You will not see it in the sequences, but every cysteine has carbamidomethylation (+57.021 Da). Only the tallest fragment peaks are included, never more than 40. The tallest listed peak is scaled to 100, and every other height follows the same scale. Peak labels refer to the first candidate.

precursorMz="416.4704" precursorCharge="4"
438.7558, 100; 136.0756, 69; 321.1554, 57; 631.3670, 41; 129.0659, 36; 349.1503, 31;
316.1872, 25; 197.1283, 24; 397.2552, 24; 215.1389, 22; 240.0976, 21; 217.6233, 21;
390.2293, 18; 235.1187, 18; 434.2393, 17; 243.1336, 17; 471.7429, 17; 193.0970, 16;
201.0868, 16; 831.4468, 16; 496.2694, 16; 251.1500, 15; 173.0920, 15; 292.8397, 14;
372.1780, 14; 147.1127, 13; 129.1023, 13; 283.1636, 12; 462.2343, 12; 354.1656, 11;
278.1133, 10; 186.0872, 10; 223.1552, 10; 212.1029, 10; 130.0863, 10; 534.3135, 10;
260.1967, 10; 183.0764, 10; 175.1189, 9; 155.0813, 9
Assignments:
y1 +K	147.1127
y2 +I	260.1967
y3 +H	397.2552
y4 +H	534.3135
y5 +P	631.3670
y5^2	316.1872
y7 +AE	831.4468
b2 +AG	129.0659
b3 +G	186.0872
b4 +Y	349.1503
b5 +I	462.2343
y1-18	129.1023
y1-17	130.0863
y8-18^2	471.7429
a4	321.1554
a5	434.2393
internal GGY	278.1133
internal PHH	372.1780
Y immonium	136.0756
Assignment: AGGYIQIEAEPHHIK
Certainty: 99%
PTMs: none
Formula: C75H115N21O22
Theoretical neutral mass: 1661.8526 Da
Mass error: -0.0 ppm
Intensity explained: 52%
Cleavages seen: 10 of 14
Protein: Na(+)-translocating NADH-quinone reductase subunit F (nqrF, B6EIC8)
Location: 164-178
Organism: Aliivibrio salmonicida

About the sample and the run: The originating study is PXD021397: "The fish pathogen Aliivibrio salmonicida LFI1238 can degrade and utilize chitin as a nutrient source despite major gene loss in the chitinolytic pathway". The biological source of the sample is Aliivibrio salmonicida LFI1238. Sample conditions: strain: LFI1238; medium: minimal medium with 1% beta-chitin as sole carbon source; time: mid-exponential phase. Proteolysis: trypsin. Instrument and fragmentation method: Q Exactive, HCD.